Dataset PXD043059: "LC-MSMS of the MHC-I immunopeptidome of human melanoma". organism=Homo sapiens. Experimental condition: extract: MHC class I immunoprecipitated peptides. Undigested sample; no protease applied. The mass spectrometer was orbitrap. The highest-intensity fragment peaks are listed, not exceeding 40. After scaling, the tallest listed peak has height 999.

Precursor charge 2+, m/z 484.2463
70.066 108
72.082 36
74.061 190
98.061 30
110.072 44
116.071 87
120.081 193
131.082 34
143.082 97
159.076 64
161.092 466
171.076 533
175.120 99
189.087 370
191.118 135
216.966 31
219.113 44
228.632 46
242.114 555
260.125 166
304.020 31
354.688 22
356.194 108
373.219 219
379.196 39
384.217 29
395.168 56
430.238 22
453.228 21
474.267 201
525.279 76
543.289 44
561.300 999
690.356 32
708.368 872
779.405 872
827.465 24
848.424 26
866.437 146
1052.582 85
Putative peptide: TSAFSTPTR (99%)
Modifications: none; Formula: C41H66N12O15; Theoretical neutral mass: 966.4771 Da; Intensity explained: 90%; Cleavages seen: 7 of 8; Protein's organism: Homo sapiens; Measured neutral mass: 966.478 Da; Stretches of unproven order: P7-T8
Ion assignments: 175.120 [y1], 373.219 [y3], 474.267 [y4], 561.300 [y5], 708.368 [y6], 354.688 [y6++], 779.405 [y7], 866.437 [y8], 189.087 [b2], 260.125 [b3], 356.194 [y3-NH3], 228.632 [y4-H2O++], 543.289 [y5-H2O], 690.356 [y6-H2O], 848.424 [y8-H2O], 171.076 [b2-H2O], 242.114 [b3-H2O], 74.061 [a1], 161.092 [a2], 131.082 [int(SA-CO)], 159.076 [int(SA)], 191.118 [int(AF-CO)], 219.113 [int(AF)], 70.066 [imm. P], 120.081 [imm. F]